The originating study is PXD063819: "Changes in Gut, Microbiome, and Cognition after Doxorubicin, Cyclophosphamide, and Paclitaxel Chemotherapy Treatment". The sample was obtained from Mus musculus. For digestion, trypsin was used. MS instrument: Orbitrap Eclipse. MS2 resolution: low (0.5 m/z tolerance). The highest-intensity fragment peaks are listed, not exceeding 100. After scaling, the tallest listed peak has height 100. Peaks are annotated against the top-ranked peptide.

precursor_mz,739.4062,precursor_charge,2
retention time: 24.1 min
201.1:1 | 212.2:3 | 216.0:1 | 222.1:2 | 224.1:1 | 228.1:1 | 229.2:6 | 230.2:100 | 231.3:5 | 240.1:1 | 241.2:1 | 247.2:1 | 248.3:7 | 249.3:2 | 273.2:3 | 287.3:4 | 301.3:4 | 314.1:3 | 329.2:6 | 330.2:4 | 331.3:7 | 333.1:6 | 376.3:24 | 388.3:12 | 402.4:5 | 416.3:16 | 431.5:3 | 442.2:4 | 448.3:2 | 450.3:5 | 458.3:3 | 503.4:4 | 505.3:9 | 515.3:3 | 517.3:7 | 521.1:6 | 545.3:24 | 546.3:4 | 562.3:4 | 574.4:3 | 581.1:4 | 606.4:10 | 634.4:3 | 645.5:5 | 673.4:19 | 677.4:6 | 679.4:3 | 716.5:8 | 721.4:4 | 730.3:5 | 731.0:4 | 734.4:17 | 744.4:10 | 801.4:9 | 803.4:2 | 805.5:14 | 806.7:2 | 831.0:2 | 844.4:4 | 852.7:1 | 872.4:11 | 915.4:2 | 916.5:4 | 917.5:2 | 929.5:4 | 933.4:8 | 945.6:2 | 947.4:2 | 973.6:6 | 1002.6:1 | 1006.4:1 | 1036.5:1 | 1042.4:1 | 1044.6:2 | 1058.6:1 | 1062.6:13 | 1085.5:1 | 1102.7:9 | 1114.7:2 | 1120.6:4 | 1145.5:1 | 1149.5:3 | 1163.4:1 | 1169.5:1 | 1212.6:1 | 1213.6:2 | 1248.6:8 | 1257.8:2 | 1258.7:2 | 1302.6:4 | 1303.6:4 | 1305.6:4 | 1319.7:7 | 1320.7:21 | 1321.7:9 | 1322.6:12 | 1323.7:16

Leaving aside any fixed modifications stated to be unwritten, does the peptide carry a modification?
Yes - a TMT 6/10/11-plex tag on the N-terminus and a TMT 6/10/11-plex tag on K9.

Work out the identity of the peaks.
376.3 [y1] | 505.3 [y2] | 606.4 [y3] | 677.4 [y4] | 734.4 [y5] | 805.5 [y6] | 933.4 [y7] | 1062.6 [y8] | 416.3 [b1] | 545.3 [b2] | 673.4 [b3] | 744.4 [b4] | 801.4 [b5] | 872.4 [b6] | 973.6 [b7] | 1102.7 [b8] | 916.5 [y7-NH3] | 1044.6 [y8-H2O] | 388.3 [a1] | 517.3 [a2] | 645.5 [a3] | 844.4 [a6] | 716.5 [y5-H2O or a4] | 546.3 [b2 isotope] | 806.7 [y6 isotope] | 917.5 [y7-NH3 isotope]

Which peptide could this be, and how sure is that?
[TMT6plex]-WEQAGATEK[TMT6plex] [0.99]

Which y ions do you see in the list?
y1, y2, y3, y4, y5, y6, y7 and y8.

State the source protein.
Histocompatibility 2, Q region locus 4 (H2-Q4, Q8HWB2), residues 196 to 204 (shared; other genes: 1).

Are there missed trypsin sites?
Missed sites: 0.